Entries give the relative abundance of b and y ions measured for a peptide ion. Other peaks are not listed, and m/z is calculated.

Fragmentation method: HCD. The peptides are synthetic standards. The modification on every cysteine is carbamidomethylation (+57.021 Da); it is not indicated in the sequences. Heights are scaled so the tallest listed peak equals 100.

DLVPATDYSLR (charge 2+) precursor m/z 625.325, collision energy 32
175.119 3 y1
229.118 59 b2
328.187 6 b3
375.235 2 y3
461.735 44 y8 2+
511.269 2 y9 2+
538.298 14 y4
653.325 5 y5
754.373 20 y6
825.410 15 y7
922.463 100 y8
1021.531 3 y9

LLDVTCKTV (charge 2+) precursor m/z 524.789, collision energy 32
118.086 10 y1
219.134 9 y2
227.175 50 b2
342.202 48 b3
347.229 30 y3
507.260 25 y4
608.307 52 y5
707.376 28 y6
822.403 100 y7
931.492 3 b8
935.487 25 y8

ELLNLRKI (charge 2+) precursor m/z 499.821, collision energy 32
132.102 10 y1
243.134 35 b2
260.197 5 y2
322.216 12 y5 2+
356.218 1 b3
378.758 36 y6 2+
416.298 15 y3
434.274 21 b7 2+
435.300 13 y7 2+
470.261 2 b4
529.382 29 y4
643.425 100 y5
756.509 99 y6
867.541 9 b7
869.593 4 y7

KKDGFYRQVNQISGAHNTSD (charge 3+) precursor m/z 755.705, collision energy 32
129.102 100 b2 2+
134.045 3 y1
221.077 12 y2
257.197 29 b2
322.124 8 y3
372.224 19 b3
429.246 2 b4
436.167 8 y4
448.243 2 b7 2+
512.272 4 b8 2+
561.806 13 b9 2+
573.226 31 y5
576.314 6 b5
618.828 22 b10 2+
644.263 5 y6
682.857 42 b11 2+
701.285 11 y7
739.399 31 b12 2+
763.869 2 y14 2+
782.915 14 b13 2+
788.317 38 y8
811.426 15 b14 2+
845.401 11 y15 2+
846.944 72 b15 2+
915.474 37 b16 2+
947.446 23 y17 2+
972.495 9 b17 2+
1004.959 49 y18 2+
1029.460 3 y10
1069.006 25 y19 2+
1143.503 6 y11
1236.648 5 b10

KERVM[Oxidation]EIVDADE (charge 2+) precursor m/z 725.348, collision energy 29
148.060 33 y1
258.145 2 b2
263.087 58 y2
334.124 10 y3
395.200 11 b6 2+
414.246 4 b3
449.151 12 y4
451.742 36 b7 2+
501.276 33 b8 2+
513.314 4 b4
548.220 8 y5
558.790 93 b9 2+
594.308 37 b10 2+
651.822 100 b11 2+
660.350 8 b5
789.392 13 b6
902.476 29 b7
1001.545 32 b8
1116.572 19 b9
1187.609 10 b10
1302.636 5 b11
1321.594 4 y11

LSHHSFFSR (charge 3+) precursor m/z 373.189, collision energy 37
175.119 53 y1
201.123 4 b2
262.151 26 y2
338.182 7 b3
390.693 16 y6 2+
409.219 41 y3
459.222 1 y7 2+
475.241 1 b4
556.288 33 y4
643.320 100 y5
780.379 64 y6

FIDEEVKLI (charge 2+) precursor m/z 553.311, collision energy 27
132.102 11 y1
245.186 10 y2
261.160 35 b2
373.281 26 y3
376.187 13 b3
472.349 13 y4
479.776 3 y8 2+
487.763 2 b8 2+
505.229 3 b4
601.392 7 y5
634.272 7 b5
730.435 12 y6
733.340 9 b6
845.461 100 y7
861.435 6 b7
958.546 11 y8
974.519 11 b8

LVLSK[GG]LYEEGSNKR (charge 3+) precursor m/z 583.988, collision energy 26
175.119 2 y1
213.160 20 b2
326.244 3 b3
345.680 1 y6 2+
410.201 2 y7 2+
491.733 2 y8 2+
548.275 3 y9 2+
561.310 3 y5
669.344 6 y10 2+
690.353 4 y6
712.860 31 y11 2+
769.402 100 y12 2+
818.936 14 y13 2+
982.459 4 y8
1095.543 3 y9

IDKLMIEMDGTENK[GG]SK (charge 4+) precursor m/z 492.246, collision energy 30
147.113 30 y1
229.118 17 b2
234.145 79 y2
238.645 3 y3 2+
295.666 6 y4 2+
301.173 3 b5 2+
357.213 15 b3
357.715 3 b6 2+
360.188 4 y5 2+
410.712 14 y6 2+
422.236 8 b7 2+
439.222 9 y7 2+
470.297 25 b4
476.283 55 y3
496.736 11 y8 2+
545.270 10 b9 2+
562.256 16 y9 2+
573.780 5 b10 2+
590.326 100 y4
601.338 72 b5
607.290 5 b15 3+
618.297 15 y15 3+
626.777 11 y10 2+
714.422 27 b6
719.368 63 y5
820.416 20 y6
843.464 24 b7
877.437 25 y7
992.464 26 y8
1089.532 4 b9
1123.505 5 y9

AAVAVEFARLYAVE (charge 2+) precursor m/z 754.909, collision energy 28
143.081 13 b2
148.060 53 y1
242.150 80 b3
247.129 80 y2
313.187 100 b4
318.166 20 y3
412.255 31 b5
458.256 51 b9 2+
481.229 8 y4
514.798 21 b10 2+
541.298 13 b6
594.313 2 y5
596.330 24 b11 2+
631.848 16 b12 2+
688.366 6 b7
750.414 18 y6
759.404 3 b8
821.452 26 y7
915.505 21 b9
968.520 38 y8
1028.589 51 b10
1097.563 77 y9
1191.652 53 b11
1196.631 43 y10
1262.689 91 b12
1267.668 35 y11
1361.758 9 b13
1366.737 3 y12

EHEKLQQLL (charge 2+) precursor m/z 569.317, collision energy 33
132.102 29 y1
245.186 49 y2
267.109 100 b2
319.169 3 b5 2+
373.245 5 y3
383.198 22 b6 2+
396.151 42 b3
447.227 22 b7 2+
501.303 3 y4
503.769 19 b8 2+
504.795 25 y8 2+
524.246 12 b4
637.330 24 b5
742.482 13 y6
765.389 30 b6
871.525 26 y7
893.448 27 b7
1006.532 5 b8

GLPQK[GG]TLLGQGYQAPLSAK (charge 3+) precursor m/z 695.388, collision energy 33
147.113 9 y1
171.113 14 b2
218.150 9 y2
258.163 3 y5 2+
268.166 1 b3
305.182 26 y3
319.685 1 b5 2+
357.711 2 y7 2+
370.208 3 b6 2+
418.266 5 y4
426.751 3 b7 2+
515.319 100 y5
531.783 3 y10 2+
586.356 66 y6
638.362 5 b5
714.414 45 y7
739.410 8 b6
844.970 5 y15 2+
852.494 17 b7
877.478 22 y8
934.499 65 y9
957.526 15 y17 2+
965.578 2 b8
1022.599 1 b9
1062.558 6 y10
1119.579 30 y11
1232.663 9 y12
1345.747 3 y13
1446.795 4 y14
1688.933 1 y15

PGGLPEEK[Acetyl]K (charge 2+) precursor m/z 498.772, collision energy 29
147.113 7 y1
155.081 11 b2
212.103 35 b3
317.218 15 y2
325.187 29 b4
336.682 5 y5 2+
422.240 1 b5
446.261 6 y3
551.282 2 b6
575.304 4 y4
672.356 100 y5
680.325 2 b7
785.440 4 y6
842.462 14 y7
850.430 2 b8
899.483 38 y8